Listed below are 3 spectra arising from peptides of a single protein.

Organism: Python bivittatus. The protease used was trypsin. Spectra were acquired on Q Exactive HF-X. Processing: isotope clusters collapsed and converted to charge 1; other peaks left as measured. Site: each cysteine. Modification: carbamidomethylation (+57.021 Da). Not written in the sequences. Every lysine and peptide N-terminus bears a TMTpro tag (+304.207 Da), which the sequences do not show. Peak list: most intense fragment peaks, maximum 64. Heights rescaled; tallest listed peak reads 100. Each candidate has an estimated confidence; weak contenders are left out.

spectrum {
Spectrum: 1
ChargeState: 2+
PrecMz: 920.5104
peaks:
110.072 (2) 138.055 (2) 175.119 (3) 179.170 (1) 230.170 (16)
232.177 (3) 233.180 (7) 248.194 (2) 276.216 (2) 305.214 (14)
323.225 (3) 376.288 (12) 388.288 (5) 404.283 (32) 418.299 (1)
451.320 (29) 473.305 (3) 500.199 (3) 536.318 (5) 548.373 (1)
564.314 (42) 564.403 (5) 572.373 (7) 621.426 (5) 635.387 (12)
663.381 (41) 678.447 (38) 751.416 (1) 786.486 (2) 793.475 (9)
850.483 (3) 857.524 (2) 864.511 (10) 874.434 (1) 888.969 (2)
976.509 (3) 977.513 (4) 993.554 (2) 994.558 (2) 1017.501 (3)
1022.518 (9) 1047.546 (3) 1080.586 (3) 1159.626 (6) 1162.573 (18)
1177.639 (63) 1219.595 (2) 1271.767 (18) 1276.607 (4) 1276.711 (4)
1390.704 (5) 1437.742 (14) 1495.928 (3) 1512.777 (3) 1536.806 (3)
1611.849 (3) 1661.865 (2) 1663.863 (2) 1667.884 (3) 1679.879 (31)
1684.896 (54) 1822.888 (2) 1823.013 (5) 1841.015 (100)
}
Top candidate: VCVPSEADGGLK, probability 99%
Fragment assignments:
ion	m/z
tag ion	305.21
a1	376.29
b1	404.28
y1	451.32
int. PSEAD	500.20
a2	536.32
b2	564.31
y2	564.40
y3	621.43
a3	635.39
b3	663.38
y4	678.45
y5	793.48
y6	864.51
b6	976.51
y7	993.55
y7 isotope	994.56
b7	1047.55
y8	1080.59
y9-H2O	1159.63
b8	1162.57
y9	1177.64
b9	1219.60
b10	1276.61
y10	1276.71

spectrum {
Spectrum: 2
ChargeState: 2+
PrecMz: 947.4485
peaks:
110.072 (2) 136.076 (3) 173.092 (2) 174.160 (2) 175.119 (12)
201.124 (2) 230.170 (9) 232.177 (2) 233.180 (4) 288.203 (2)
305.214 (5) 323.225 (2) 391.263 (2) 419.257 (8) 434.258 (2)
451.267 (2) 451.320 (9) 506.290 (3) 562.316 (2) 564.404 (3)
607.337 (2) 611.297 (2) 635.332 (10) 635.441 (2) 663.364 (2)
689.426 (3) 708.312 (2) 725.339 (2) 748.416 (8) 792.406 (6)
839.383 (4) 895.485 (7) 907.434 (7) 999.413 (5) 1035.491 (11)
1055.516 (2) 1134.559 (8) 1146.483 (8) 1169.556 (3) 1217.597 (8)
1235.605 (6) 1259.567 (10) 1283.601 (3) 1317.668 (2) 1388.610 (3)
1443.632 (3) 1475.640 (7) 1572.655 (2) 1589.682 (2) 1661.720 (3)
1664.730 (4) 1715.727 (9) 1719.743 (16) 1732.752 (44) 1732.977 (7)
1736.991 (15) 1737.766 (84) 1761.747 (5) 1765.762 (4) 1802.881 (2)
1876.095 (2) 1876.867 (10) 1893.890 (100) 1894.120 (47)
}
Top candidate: NSELFCNNCYLR, probability 99%
Fragment assignments:
ion	m/z
immonium Y	136.08
y1	175.12
y2	288.20
tag ion	305.21
a1	391.26
b1	419.26
y3	451.27
b2	506.29
a3	607.34
y4	611.30
b3	635.33
y5-NH3	708.31
y5	725.34
b4	748.42
y6	839.38
b5	895.49
y7	999.41
b6	1055.52
y8	1146.48
b7	1169.56
y9	1259.57
b8	1283.60
y10	1388.61
b9	1443.63
y11	1475.64
b10-NH3	1589.68
precursor	1893.89

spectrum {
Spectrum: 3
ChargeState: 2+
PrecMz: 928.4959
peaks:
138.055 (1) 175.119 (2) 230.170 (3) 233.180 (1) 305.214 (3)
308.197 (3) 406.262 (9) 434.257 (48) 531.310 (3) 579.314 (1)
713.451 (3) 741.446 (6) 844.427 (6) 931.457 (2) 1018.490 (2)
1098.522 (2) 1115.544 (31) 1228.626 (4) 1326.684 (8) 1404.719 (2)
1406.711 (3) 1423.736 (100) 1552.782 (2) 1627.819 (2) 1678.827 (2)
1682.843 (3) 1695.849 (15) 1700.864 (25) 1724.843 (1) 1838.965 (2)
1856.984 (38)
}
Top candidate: EPPLPSSPSANAQTR, probability 99%
Fragment assignments:
ion	m/z
y1	175.12
tag ion	305.21
int. PPL	308.20
a1	406.26
b1	434.26
b2	531.31
int. PPLPSS	579.31
a4	713.45
b4	741.45
y8	844.43
y9	931.46
y10	1018.49
y11-NH3	1098.52
y11	1115.54
y12	1228.63
y14-H2O	1404.72

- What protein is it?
  LIM domain only protein 7 isoform X3 (LMO7, A0A9F5IFL9).

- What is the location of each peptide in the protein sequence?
  VCVPSEADGGLK (204-215), EPPLPSSPSANAQTR (248-262), NSELFCNNCYLR (1309-1320).

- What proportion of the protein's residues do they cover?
  Coverage 3% (39/1330 residues).